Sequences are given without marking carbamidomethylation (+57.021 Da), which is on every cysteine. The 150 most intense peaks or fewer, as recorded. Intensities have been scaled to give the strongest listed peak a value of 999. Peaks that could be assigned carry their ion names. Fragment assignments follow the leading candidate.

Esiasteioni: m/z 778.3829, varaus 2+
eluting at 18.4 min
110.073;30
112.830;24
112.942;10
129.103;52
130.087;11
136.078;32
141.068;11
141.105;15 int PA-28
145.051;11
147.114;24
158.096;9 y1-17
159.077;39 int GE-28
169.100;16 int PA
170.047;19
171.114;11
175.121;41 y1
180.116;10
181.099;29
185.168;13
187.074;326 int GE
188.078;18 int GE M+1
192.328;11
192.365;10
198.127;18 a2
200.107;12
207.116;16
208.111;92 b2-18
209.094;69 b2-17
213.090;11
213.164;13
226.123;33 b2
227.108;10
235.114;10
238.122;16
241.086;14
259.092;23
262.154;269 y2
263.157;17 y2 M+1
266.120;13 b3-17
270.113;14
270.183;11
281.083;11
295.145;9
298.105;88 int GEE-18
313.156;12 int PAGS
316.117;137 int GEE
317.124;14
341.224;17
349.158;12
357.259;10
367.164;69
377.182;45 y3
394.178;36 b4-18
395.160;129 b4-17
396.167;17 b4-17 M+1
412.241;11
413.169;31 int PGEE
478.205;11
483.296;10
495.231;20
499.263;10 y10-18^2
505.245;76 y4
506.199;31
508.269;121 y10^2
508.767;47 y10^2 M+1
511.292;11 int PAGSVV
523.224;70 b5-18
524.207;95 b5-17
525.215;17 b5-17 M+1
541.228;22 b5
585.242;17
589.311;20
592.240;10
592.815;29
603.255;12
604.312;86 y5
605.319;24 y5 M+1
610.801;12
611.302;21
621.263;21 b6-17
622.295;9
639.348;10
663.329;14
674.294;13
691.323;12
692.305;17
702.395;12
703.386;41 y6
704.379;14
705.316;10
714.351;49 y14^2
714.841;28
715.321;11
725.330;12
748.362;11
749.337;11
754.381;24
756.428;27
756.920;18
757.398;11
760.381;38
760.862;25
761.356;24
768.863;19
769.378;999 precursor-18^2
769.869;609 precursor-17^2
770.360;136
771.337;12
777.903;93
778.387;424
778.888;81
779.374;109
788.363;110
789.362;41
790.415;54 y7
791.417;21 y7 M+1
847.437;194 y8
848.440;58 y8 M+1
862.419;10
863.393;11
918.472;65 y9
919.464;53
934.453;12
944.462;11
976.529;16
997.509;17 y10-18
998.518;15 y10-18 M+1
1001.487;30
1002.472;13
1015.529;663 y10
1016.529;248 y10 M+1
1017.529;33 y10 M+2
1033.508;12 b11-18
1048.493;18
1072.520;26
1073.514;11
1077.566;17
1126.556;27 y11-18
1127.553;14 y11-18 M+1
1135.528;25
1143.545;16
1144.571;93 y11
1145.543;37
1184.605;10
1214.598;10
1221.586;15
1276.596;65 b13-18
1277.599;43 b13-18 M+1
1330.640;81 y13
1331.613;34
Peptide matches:
1. QPGEEPAGSVVQDSR: high
Formula: C63H102N20O26 | Precursor mass error: +15.3 ppm | Bond coverage: 13 of 14 | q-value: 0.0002 | From protein: Ubiquitin carboxyl-terminal hydrolase isozyme L5 (UCHL5, Q9Y5K5) | Observed mass: 1554.751 Da | Termini: one end was not made by the enzyme

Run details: Organism: Homo sapiens. The digest was prepared with trypsin. The peptide ions were fragmented by HCD; the mass spectrometer was Q Exactive.